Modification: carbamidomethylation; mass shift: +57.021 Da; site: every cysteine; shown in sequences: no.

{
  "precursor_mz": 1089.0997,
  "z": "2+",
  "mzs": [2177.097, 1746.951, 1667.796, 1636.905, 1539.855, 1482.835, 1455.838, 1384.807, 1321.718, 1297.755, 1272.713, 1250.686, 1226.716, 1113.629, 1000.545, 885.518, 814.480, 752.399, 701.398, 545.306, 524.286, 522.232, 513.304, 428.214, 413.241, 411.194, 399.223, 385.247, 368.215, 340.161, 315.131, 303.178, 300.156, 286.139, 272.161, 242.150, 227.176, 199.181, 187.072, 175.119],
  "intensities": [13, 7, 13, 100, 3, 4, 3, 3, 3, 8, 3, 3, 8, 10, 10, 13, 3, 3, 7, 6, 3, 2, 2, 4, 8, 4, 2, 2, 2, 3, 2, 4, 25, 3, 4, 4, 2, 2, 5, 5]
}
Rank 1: GEILQPGGQALLDALGVLEGAR
Match confidence: 0.99
Modified residues: none
Monoisotopic mass: 2176.1852 Da
Error: -0.2 ppm
Backbone bonds with an ion: 17 of 21
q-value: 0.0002
Taxon: Streptomyces rimosus
Order not fixed by the main ion series: G1-E2, G16-V17, L18-E19, G20-A21
Peak labels:
175.119: y1
303.178: y3
545.306: y5
701.398: y7
814.480: y8
885.518: y9
1000.545: y10
1113.629: y11
1226.716: y12
1297.755: y13
1482.835: y15
1539.855: y16
1636.905: y17
187.072: b2
300.156: b3
413.241: b4
752.399: b8
1746.951: y18-H2O
272.161: a3
385.247: a4
199.181: int. IL-CO
227.176: int. IL
242.150: int. LQ
340.161: int. QPGG
399.223: int. GVLE
524.286: int. PGGQAL

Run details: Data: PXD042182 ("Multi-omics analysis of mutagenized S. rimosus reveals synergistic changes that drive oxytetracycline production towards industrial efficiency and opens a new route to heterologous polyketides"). The biological material was derived from Streptomyces rimosus subsp. rimosus. Conditions of this sample: material: cells. Peptides were generated by digestion with trypsin. The measurements were made on Q Exactive HF. The software merged each recognised isotope cluster into one peak at charge 1.